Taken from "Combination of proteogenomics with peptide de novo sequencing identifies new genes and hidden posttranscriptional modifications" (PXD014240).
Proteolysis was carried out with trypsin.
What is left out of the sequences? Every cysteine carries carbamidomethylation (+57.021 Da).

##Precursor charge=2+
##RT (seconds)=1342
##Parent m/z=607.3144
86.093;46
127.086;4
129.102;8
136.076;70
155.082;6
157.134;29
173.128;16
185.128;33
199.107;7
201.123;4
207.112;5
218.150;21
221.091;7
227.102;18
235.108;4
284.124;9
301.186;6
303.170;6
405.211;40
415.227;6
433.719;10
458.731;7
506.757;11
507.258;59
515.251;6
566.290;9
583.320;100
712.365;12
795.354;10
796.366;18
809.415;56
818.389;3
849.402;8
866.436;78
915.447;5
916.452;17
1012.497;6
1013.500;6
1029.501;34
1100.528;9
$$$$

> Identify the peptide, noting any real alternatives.
IAYGPEPANGPK [near certain]

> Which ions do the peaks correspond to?
301.186,y3
415.227,y4
583.320,y6
712.365,y7
809.415,y8
866.436,y9
433.719,y9++
1029.501,y10
515.251,y10++
1100.528,y11
185.128,b2
405.211,b4
129.102,y1-H2O
566.290,y6-NH3
849.402,y9-NH3
157.134,a2
127.086,int(GP-CO)
155.082,int(GP)
199.107,int(PE-CO)
207.112,int(AY-CO)
221.091,int(YG)
227.102,int(PE)
235.108,int(AY)
284.124,int(GPE)
86.093,imm. L/I
136.076,imm. Y